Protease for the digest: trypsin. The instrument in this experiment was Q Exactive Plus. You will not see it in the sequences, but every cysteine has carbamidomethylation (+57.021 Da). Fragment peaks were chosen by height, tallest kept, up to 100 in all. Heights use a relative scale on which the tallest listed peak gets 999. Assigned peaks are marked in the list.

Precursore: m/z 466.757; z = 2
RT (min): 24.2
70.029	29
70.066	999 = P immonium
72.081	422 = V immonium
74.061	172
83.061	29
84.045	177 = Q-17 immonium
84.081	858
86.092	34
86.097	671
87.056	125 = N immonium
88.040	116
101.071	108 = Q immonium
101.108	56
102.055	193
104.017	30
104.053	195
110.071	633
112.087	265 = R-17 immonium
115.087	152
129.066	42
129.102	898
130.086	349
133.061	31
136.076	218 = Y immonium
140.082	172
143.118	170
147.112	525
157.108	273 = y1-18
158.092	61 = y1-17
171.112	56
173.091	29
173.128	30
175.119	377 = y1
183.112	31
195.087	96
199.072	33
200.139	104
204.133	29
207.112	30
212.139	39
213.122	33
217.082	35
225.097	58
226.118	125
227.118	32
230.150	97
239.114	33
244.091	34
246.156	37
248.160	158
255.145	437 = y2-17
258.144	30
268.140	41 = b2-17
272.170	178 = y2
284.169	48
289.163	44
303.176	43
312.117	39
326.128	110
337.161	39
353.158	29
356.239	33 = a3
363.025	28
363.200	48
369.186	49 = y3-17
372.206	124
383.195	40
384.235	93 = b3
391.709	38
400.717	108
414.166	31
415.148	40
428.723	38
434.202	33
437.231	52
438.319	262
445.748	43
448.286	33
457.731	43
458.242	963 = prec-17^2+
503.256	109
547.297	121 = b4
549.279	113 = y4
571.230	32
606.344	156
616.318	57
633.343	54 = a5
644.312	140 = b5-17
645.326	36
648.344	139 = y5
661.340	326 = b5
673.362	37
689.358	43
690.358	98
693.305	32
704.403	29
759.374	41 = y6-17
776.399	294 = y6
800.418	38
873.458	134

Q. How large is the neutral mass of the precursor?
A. The value is 931.499 Da, the product of (m/z − 1.00728) and 2.

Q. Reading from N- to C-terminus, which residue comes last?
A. R, that is, arginine.

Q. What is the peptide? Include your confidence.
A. RQVYNPR (99%)

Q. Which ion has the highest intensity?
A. Peak m/z 70.066 -> P immonium: the immonium ion of proline.

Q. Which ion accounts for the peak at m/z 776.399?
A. That's y6 at m/z 776.399, in other words the last 6 residues (QVYNPR), charge 1+.